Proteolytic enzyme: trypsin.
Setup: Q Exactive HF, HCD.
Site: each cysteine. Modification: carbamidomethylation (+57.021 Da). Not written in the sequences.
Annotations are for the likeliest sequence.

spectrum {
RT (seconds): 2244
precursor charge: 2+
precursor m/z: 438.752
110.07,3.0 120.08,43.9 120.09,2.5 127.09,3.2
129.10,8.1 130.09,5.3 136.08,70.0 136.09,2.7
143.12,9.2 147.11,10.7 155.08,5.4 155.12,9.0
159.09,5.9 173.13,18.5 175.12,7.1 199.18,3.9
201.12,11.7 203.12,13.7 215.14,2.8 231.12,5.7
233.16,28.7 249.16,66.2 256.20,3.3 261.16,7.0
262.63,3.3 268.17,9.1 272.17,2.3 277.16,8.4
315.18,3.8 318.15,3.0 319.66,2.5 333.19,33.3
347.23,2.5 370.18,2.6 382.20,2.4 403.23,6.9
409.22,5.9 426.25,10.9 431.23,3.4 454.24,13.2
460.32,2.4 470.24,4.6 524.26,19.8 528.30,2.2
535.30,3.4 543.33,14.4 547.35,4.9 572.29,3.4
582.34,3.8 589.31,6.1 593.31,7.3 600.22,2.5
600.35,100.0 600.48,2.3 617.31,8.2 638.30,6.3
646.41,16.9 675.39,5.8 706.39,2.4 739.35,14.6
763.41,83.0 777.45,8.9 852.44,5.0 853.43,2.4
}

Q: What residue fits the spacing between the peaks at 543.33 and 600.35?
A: The gap is 57.02, which matches glycine (G), residue mass 57.02.

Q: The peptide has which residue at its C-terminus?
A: Lysine (K).

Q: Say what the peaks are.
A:
127.09  int GP-CO
129.10  y1-H2O
130.09  y1-NH3
136.08  imm(Y)
147.11  y1
155.08  int GP
159.09  imm(W)
249.16  a2
268.17  int GPL
272.17  y4++
277.16  b2
315.18  y2-H2O
318.15  int YGP
333.19  y2
403.23  a4
431.23  b4
454.24  int GPLW
543.33  y4
600.35  y5
763.41  y6

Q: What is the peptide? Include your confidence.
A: IYGPLWK (almost certain, 98%)

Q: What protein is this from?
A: Uncharacterized protein (F2P81_021490, A0A6A4RXC6), residues 80 to 86; it is shared, with other genes numbering 2.

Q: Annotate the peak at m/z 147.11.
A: The peak at m/z 147.11 is assigned to y1, which represents the last residue (K), charge 1+.